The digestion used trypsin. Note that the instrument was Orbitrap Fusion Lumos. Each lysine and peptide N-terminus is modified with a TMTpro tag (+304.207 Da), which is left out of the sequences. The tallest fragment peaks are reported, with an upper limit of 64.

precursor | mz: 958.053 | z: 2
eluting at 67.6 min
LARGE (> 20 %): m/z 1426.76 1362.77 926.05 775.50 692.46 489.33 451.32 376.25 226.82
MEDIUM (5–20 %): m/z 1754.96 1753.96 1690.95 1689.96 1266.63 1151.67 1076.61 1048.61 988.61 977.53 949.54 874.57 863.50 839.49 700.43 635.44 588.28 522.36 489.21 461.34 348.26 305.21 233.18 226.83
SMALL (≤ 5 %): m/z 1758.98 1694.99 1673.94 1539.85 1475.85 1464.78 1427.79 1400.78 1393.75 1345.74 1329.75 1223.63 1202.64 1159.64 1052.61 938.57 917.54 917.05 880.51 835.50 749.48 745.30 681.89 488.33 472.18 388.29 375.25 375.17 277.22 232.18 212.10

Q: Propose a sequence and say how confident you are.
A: {"AIPNYNVM(ox)GLAK": "confident, 99%"}

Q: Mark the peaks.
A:
b2: 489.33
b1: 376.25
parent-CH4SO++: 926.05
y10-CH4SO: 1362.77
y1: 451.32
y5-CH4SO: 775.50
y4: 692.46
y10: 1426.76
y2: 522.36
a2: 461.34
b4: 700.43
y5: 839.49
b6: 977.53
a1: 348.26
b7: 1076.61
intact tag: 305.21
y7-CH4SO: 988.61
b5: 863.50
a7: 1048.61
parent-NH3++: 949.54
internal PNYN: 489.21
y6-CH4SO: 874.57
internal PNYNV: 588.28
y3: 635.44
y8-CH4SO: 1151.67
internal PNY: 375.17
b10-CH4SO: 1329.75
a5: 835.50
y11-CH4SO: 1475.85
y6: 938.57
y7: 1052.61
b8-CH4SO: 1159.64
b11: 1464.78
internal PN: 212.10
y11: 1539.85
b10: 1393.75
b8: 1223.63
b11-CH4SO: 1400.78

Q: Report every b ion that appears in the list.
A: b1, b2, b4, b5, b6, b7, b8, b10 and b11.